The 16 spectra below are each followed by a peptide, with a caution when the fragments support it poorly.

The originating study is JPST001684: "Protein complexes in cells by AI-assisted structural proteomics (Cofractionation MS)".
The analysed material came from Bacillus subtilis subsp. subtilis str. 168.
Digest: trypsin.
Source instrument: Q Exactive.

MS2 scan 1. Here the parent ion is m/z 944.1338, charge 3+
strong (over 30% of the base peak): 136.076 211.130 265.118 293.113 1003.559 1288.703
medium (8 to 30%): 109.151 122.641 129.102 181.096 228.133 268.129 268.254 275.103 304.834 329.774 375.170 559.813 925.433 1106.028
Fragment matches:
- y12, 1288.70
- a2, 265.12
- imm. Y, 136.08
- b2, 293.11
- y9, 1003.56
- y1-H2O, 129.10
- b2-H2O, 275.10
- internal NL, 228.13
- internal NLM(ox), 375.17
- y19++, 1106.03
ID: EYVNLM(ox)INQEYQPSTPTFLNAGRK via the M+1 peak
Estimated probability: 55%
Alternatives: nothing close
Neutral mass: 2829.380 Da (M+1 peak)

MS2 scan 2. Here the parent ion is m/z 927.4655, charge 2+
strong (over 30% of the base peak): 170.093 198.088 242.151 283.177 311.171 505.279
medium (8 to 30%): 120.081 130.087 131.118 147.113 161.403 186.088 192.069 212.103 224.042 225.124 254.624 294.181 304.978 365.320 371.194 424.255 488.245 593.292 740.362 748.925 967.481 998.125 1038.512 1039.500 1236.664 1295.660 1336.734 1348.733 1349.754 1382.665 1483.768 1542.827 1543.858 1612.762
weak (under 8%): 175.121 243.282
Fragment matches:
- b2, 242.15
- y5, 593.29
- y9, 1038.51
- y13, 1382.67
- b2-NH3, 225.12
- y14, 1483.77
- y15, 1612.76
- y6, 740.36
- y8, 967.48
- y12, 1295.66
- imm. F, 120.08
- y4-H2O, 488.25
- b3, 371.19
- y1, 175.12
ID: IQETSGSIANLFSE(me)TSR
Estimated probability: 85%
Alternatives: nothing close
Explained intensity: 27% | Cleavages seen: 9 of 16 | Species: Bacillus subtilis | Neutral mass: 1852.916 Da

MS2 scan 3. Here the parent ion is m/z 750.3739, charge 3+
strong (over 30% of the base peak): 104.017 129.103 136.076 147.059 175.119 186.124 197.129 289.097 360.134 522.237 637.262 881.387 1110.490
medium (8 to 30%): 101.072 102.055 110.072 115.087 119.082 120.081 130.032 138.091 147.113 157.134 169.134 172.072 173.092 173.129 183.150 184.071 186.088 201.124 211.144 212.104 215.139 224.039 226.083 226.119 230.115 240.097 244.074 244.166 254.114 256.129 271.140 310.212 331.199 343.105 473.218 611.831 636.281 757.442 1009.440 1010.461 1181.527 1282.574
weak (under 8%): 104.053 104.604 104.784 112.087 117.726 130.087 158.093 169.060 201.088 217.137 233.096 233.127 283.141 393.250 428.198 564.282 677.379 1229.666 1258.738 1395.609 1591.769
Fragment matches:
- b3, 360.13
- y7, 881.39
- y4, 522.24
- b2, 289.10
- y1, 175.12
- a1, 147.06
- y5, 637.26
- y9, 1110.49
- y8, 1009.44
- imm. Q, 101.07
- b4, 473.22
- internal PVI, 310.21
- b3-NH3, 343.11
- b12-H2O++, 611.83
- y11, 1282.57
- y10, 1181.53
- y14, 1591.77
- imm. M, 104.05
- y1-NH3, 158.09
- imm. R-NH3, 112.09
ID: C[+71.0371]NALGKPVITATQMLDSMQ[+0.9840]R
Estimated probability: 90%
Alternatives: nothing close
Species: Bacillus subtilis | Neutral mass: 2248.100 Da

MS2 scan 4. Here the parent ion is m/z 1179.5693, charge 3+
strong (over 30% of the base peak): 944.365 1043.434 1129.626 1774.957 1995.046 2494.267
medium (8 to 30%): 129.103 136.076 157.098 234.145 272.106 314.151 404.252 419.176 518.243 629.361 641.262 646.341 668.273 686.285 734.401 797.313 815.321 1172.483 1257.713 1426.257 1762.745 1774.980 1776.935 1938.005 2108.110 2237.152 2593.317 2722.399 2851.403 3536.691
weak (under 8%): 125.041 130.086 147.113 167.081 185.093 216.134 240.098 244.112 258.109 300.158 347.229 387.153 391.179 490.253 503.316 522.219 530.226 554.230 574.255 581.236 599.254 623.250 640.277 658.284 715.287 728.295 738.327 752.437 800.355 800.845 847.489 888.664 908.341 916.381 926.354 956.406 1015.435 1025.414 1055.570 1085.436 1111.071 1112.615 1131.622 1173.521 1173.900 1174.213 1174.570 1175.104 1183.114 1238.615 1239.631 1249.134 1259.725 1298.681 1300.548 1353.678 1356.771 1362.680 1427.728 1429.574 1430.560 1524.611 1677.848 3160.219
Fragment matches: none made
ID: unknown
Neutral mass: 3535.686 Da

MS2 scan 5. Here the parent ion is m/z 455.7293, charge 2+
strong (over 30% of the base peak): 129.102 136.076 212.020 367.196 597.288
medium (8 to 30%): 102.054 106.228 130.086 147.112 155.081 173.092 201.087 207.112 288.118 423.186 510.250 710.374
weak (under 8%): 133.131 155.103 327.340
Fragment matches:
- imm. Y, 136.08
- y5, 597.29
- y1-H2O, 129.10
- y3, 367.20
- y1, 147.11
- y1-NH3, 130.09
- a2, 173.09
- b2, 201.09
- internal SE(me)G, 288.12
- y4, 510.25
- a1, 102.05
- y6, 710.37
ID: EAISE(me)GYK
Estimated probability: 90%
Alternatives: nothing close
Explained intensity: 75% | Cleavages seen: 5 of 7 | Species: Bacillus subtilis | Neutral mass: 909.444 Da

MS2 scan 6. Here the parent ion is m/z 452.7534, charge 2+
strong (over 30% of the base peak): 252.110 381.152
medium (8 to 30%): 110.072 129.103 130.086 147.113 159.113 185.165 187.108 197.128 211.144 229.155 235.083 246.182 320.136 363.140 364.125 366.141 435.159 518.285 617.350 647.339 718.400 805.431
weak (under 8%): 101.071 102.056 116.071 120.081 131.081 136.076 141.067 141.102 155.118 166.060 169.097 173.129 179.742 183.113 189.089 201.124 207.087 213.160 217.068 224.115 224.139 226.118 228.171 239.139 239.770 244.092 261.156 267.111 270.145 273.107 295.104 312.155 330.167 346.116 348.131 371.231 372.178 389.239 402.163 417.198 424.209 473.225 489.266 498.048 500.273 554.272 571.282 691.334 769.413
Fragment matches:
- y1-H2O, 129.10
- y7, 805.43
- a2, 159.11
- y1, 147.11
- y2, 246.18
- y6, 718.40
- y2-NH3, 229.16
- y1-NH3, 130.09
- b2, 187.11
- y5, 617.35
- y4, 518.29
- y3, 389.24
- internal VEE(me), 372.18
- b3-H2O, 270.15
- y4-H2O, 500.27
- y3-H2O, 371.23
- internal TVE, 330.17
- internal TVEE(me), 473.23
- internal TVE-H2O, 312.16
- b2-H2O, 169.10
- y2-H2O, 228.17
- imm. E, 102.06
- internal STVE, 417.20
ID: VSTVEE(me)VK
Estimated probability: 90%
Alternatives: nothing close
Explained intensity: 29% | Cleavages seen: 7 of 7 | Species: Bacillus subtilis | Neutral mass: 903.492 Da

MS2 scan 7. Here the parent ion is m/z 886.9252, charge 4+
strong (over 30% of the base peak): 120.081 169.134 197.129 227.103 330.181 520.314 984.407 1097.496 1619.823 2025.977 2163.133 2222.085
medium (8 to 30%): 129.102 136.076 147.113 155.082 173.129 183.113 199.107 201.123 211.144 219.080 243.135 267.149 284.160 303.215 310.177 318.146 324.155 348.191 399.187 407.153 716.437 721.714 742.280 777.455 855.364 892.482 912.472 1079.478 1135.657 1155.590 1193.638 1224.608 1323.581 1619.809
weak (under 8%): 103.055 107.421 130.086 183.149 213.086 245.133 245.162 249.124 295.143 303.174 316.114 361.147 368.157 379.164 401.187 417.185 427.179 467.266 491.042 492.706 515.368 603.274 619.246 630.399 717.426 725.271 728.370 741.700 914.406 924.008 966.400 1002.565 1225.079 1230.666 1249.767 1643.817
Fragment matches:
- imm. F, 120.08
- b9, 1097.50
- b8, 984.41
- y18, 2025.98
- y20, 2222.09
- y14, 1619.82
- y16++, 912.47
- b7, 855.36
- y10, 1193.64
- internal PEP, 324.16
- b6, 742.28
- internal PVS, 284.16
- internal PVSN[+0.9840], 399.19
- y7, 892.48
- y1-H2O, 129.10
- y1, 147.11
- b11, 1323.58
- b9-H2O, 1079.48
- y22++, 1224.61
- internal SN[+0.9840]GF, 407.15
- y6, 777.46
- y2, 303.22
- internal PDVD, 427.18
- y1-NH3, 130.09
- b8++, 492.71
- internal PVSN[+0.9840]GF, 603.27
- b8-H2O, 966.40
- y4, 515.37
- y5, 630.40
- b3, 368.16
ID: EHTAC[+71.0371]EIELPEPVSN[+0.9840]GFPDVDTSIDFDVLRK
Estimated probability: 85%
Alternatives: nothing close
Species: Bacillus subtilis | Neutral mass: 3543.672 Da

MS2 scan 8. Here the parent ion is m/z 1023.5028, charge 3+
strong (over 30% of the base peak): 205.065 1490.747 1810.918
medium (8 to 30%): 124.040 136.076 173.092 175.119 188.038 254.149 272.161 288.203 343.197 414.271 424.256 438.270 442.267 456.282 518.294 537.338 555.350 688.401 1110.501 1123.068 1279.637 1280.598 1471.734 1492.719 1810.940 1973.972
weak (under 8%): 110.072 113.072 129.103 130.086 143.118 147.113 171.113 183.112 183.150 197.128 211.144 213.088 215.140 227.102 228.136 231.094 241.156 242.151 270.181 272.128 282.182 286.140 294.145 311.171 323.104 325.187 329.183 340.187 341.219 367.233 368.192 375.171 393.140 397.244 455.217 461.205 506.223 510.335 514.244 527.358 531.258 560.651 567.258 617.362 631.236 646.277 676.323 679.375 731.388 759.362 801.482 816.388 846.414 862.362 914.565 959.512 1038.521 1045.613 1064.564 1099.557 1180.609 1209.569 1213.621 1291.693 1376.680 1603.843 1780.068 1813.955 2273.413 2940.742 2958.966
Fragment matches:
- y15, 1810.92
- b2, 205.07
- y6, 688.40
- imm. Y, 136.08
- internal GLT, 272.16
- y4, 518.29
- y2, 288.20
- y16, 1973.97
- y19++, 1123.07
- b3-CH4SO, 254.15
- y1, 175.12
- y12, 1471.73
- b4-CH4SO, 311.17
- internal PELD, 455.22
- b6-CH4SO, 531.26
- internal IGG, 228.14
- y8, 914.57
- b4, 375.17
- internal DLG, 286.14
- y7, 801.48
- b8-CH4SO, 759.36
- internal PEL, 340.19
- y5, 617.36
- b5-CH4SO, 368.19
- y9, 1045.61
- internal GGYD, 393.14
- b9-CH4SO, 816.39
- imm. H, 110.07
ID: GM[+15.9949]IGGYDLGLTYPELDC[+71.0371]HMLIAVTELR via the M+1 peak
Estimated probability: 90%
Alternatives: nothing close
Species: Bacillus subtilis | Neutral mass: 3067.487 Da (M+1 peak)

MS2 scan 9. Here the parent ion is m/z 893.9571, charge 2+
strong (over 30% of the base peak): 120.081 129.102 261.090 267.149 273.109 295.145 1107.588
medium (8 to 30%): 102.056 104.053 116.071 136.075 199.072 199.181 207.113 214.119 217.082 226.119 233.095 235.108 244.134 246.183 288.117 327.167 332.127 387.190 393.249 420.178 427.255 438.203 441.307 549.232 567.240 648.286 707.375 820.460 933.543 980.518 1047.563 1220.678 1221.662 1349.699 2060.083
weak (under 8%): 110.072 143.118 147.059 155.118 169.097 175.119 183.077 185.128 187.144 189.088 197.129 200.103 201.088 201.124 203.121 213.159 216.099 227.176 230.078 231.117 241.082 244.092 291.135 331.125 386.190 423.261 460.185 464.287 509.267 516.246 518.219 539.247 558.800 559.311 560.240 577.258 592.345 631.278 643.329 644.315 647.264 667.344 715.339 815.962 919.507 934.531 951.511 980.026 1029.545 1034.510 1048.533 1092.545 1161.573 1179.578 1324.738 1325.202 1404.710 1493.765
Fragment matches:
- imm. F, 120.08
- y9, 1107.59
- a2, 267.15
- b2, 295.15
- y1-H2O, 129.10
- b3, 438.20
- y11, 1349.70
- y7, 820.46
- b4, 567.24
- imm. E, 102.06
- y6, 707.38
- y8, 933.54
- y10, 1220.68
- internal FE[+14.0157]E, 420.18
- y2, 246.18
- y3, 393.25
- b4-H2O, 549.23
- internal E[+14.0157]EI, 386.19
- y4, 464.29
- y5, 592.35
- internal E[+14.0157]EIC[+71.0371], 560.24
- internal C[+71.0371]LLD, 516.25
- a4, 539.25
ID: FFE[+14.0157]EIC[+71.0371]LLDQAFVK
Estimated probability: 40%
Alternatives: nothing close
Neutral mass: 1785.900 Da

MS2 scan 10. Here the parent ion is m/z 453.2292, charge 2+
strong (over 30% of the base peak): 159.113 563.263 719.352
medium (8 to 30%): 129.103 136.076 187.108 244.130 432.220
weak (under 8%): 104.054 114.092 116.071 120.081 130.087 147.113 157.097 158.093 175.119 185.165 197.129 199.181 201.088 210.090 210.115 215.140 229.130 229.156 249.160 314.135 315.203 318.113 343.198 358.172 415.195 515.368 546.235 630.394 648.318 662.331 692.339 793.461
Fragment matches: none made
ID: not identified
Neutral mass: 904.444 Da

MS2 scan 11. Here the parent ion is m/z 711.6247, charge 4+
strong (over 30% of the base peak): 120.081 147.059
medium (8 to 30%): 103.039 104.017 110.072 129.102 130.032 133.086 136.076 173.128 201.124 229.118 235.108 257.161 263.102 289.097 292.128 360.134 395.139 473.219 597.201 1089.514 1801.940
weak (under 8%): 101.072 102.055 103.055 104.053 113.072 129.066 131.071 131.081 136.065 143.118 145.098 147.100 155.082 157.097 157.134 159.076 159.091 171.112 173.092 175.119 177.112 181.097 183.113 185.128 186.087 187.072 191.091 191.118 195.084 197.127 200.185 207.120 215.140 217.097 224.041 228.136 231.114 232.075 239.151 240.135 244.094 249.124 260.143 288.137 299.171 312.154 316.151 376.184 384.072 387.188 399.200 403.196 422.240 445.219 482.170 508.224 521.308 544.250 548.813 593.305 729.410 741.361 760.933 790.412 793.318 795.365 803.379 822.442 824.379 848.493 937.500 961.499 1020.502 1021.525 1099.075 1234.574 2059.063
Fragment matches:
- imm. F, 120.08
- y1-H2O, 129.10
- b2, 263.10
- a2, 235.11
- imm. H, 110.07
- y2-H2O, 257.16
- y16, 1801.94
- y4, 521.31
- y12++, 729.41
- imm. E, 102.06
- y19, 2059.06
- y3, 422.24
- internal DLS, 316.15
- imm. Q, 101.07
- y14++, 822.44
- y19-NH3++, 1021.53
- internal DLSA, 387.19
- b3, 376.18
- y7, 848.49
ID: FDLSALHSAVSAGEPLNREVIDVFQK via the M+1 peak
Estimated probability: 90%
Alternatives: nothing close
Explained intensity: 33% | Cleavages seen: 9 of 25 | Species: Bacillus subtilis | Neutral mass: 2842.470 Da (M+1 peak)

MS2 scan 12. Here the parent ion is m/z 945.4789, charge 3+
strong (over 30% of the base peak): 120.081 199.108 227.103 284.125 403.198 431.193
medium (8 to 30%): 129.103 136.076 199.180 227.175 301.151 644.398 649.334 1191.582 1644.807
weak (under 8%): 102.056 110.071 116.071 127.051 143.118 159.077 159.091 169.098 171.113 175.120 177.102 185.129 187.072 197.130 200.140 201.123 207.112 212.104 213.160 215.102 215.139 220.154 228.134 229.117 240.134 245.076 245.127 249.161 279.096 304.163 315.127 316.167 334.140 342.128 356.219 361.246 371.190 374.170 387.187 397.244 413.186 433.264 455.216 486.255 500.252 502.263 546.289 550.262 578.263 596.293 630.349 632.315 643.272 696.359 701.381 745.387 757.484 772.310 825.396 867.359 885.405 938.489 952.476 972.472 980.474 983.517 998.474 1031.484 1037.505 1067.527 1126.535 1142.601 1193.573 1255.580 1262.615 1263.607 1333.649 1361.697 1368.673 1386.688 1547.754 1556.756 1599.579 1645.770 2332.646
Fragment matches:
- imm. F, 120.08
- y9, 1191.58
- b2, 227.18
- a2, 199.18
- y11, 1333.65
- y9++, 596.29
- y2, 304.16
- y1, 175.12
- b13-H2O, 1368.67
- imm. E, 102.06
- b11, 1142.60
- b13, 1386.69
- b3, 356.22
- y4, 546.29
- y10, 1262.62
- y7, 980.47
- b6, 701.38
ID: LLEPTFGGVN[+0.9840]LEDIAAPNC[+71.0371]FIIEER via the M+2 peak
Estimated probability: 75%
Alternatives: nothing close
Neutral mass: 2833.415 Da (M+2 peak)

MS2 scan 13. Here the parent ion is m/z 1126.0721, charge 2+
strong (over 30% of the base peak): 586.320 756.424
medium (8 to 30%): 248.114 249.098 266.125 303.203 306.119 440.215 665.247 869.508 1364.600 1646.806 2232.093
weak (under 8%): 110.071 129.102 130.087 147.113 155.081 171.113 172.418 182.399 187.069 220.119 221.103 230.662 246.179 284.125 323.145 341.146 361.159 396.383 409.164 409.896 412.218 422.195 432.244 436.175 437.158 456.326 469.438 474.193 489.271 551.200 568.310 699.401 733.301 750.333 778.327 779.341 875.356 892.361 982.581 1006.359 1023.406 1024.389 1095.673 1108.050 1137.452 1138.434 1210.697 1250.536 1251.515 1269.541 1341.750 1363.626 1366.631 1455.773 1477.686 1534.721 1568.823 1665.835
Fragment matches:
- y6, 586.32
- y8, 756.42
- b2-NH3, 249.10
- y9, 869.51
- y3, 303.20
- b6-NH3, 665.25
- b2-H2O, 248.11
- b3-NH3, 306.12
- b2, 266.13
- internal PGEGV, 440.22
- b15-H2O, 1646.81
- b12-NH3, 1364.60
- b10-NH3, 1138.43
- b7-NH3, 778.33
- y14, 1455.77
- b5-NH3, 551.20
- b11-NH3, 1251.52
- y11, 1095.67
- y7, 699.40
- imm. H, 110.07
- internal PGEG, 341.15
- y1-H2O, 129.10
- b8-NH3, 892.36
- y1, 147.11
- internal PGE, 284.13
- y6-H2O, 568.31
- b3, 323.15
- y10, 982.58
- b14-NH3, 1534.72
- b13-NH3, 1477.69
- b9-NH3, 1023.41
- y12, 1210.70
- b4-NH3, 437.16
- y4, 432.24
- y5, 489.27
- internal PG, 155.08
- b4-H2O, 436.18
- b12-H2O, 1363.63
- y13, 1341.75
- internal IG, 171.11
- y1-NH3, 130.09
- b10-H2O, 1137.45
- y2, 246.18
- b11-H2O, 1250.54
- internal GE, 187.07
ID: QHGMNNINMDLIIGLPGEGVK via the M+1 peak
Estimated probability: 99%
Alternatives: nothing close
Explained intensity: 86% | Cleavages seen: 16 of 20 | Species: Bacillus subtilis | Neutral mass: 2250.130 Da (M+1 peak)

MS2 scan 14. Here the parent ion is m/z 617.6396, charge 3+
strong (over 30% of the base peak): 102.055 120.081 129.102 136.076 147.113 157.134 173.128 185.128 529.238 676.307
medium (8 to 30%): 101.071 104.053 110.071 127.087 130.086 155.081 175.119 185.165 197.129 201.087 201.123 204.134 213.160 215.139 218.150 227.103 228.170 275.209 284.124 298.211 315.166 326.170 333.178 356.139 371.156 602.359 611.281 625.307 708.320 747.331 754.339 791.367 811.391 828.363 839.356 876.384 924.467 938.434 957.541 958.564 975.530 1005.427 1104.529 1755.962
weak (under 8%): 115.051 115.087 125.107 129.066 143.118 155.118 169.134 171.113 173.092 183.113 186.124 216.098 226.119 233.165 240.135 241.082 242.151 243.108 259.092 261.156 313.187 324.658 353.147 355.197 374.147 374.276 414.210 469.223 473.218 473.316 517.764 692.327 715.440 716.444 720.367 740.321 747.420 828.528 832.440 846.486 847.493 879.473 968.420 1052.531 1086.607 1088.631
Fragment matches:
- y1-H2O, 129.10
- imm. F, 120.08
- b4, 529.24
- b5, 676.31
- imm. E, 102.06
- y1, 147.11
- b8, 1005.43
- b7, 876.38
- y1-NH3, 130.09
- imm. M, 104.05
- imm. Q, 101.07
- y2, 275.21
- y8, 975.53
- y6, 747.42
- y3, 374.28
- internal VMNQ, 473.22
- b3, 414.21
- y7, 846.49
- internal MNQ, 374.15
ID: RQEN(deam)FAEEVMNQVKK
Estimated probability: 98%
Alternatives: nothing close
Explained intensity: 34% | Cleavages seen: 9 of 14 | Species: Bacillus subtilis | Neutral mass: 1849.897 Da

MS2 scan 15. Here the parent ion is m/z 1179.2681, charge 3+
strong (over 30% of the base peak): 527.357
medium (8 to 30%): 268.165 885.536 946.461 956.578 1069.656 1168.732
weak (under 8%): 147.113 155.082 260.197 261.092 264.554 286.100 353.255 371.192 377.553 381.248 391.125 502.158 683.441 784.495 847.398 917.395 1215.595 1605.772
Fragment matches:
- y5, 527.36
- internal PGL, 268.17
- y10, 956.58
- y9, 885.54
- b9, 946.46
- y11, 1069.66
- y12, 1168.73
- y2, 260.20
- b3, 371.19
- y1, 147.11
- y7, 683.44
- internal PGLI, 381.25
- internal PG, 155.08
- b12-H2O, 1215.60
- y8, 784.50
- internal ME, 261.09
- b8, 847.40
ID: LEQYGGQAVSSIEELMETC[+71.0371]DIVIATTGVPGLIK
Estimated probability: 90%
Alternatives: nothing close
Species: Bacillus subtilis | Neutral mass: 3534.782 Da

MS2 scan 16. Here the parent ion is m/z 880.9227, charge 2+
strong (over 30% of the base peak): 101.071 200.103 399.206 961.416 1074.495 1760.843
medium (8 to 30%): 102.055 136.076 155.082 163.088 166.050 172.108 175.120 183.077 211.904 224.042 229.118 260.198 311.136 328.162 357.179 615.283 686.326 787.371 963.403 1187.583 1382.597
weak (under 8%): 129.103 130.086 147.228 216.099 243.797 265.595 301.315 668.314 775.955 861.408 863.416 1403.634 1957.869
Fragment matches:
- y8, 961.42
- imm. Q, 101.07
- b9, 1074.50
- y3, 399.21
- b6, 686.33
- y10, 1187.58
- b2, 229.12
- imm. E, 102.06
- y5, 615.28
- y7, 787.37
- b3, 357.18
- y1, 175.12
- y12, 1403.63
- b6-H2O, 668.31
ID: VEQSELLC[+71.0371]TATDSHR via the M+1 peak
Estimated probability: 90%
Alternatives: nothing close
Species: Bacillus subtilis | Neutral mass: 1759.831 Da (M+1 peak)